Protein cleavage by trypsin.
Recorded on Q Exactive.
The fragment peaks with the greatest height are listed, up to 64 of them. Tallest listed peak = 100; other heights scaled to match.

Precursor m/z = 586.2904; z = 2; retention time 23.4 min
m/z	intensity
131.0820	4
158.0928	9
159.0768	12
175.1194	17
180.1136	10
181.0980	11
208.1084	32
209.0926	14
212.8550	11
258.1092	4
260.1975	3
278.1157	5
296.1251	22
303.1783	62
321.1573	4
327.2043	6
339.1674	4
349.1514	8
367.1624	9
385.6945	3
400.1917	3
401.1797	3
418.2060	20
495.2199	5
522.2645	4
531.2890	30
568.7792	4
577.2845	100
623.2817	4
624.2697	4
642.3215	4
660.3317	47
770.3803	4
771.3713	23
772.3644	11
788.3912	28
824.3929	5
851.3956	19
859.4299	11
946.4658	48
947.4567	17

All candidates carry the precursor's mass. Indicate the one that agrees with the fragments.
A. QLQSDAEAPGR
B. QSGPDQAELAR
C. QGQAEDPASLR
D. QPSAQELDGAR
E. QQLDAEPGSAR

Option D: QPSAQELDGAR. Matched b and y fragment ions: 2 for A, 2 for B, 2 for C, 9 for D and 2 for E.

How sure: very strong, 99%
Peaks accounted for: parent-18^2 (577.2845) | y3 (303.1783) | y9 (946.4658) | y6 (660.3317) | b2-18 (208.1084) | y5 (531.2890) | y7 (788.3912) | y7-17 (771.3713) | b3-17 (296.1251) | y4 (418.2060) | b8-18 (851.3956) | y1 (175.1194) | b2-17 (209.0926) | int SA (159.0768) | y8 (859.4299) | b4-17 (367.1624) | y1-17 (158.0928) | b5-17 (495.2199) | b6-17 (624.2697) | int SA-28 (131.0820) | int QE (258.1092) | y6-18 (642.3215) | y7-18 (770.3803) | b6-18 (623.2817) | y10^2 (522.2645) | y7-18^2 (385.6945) | y4-17 (401.1797) | y4-18 (400.1917)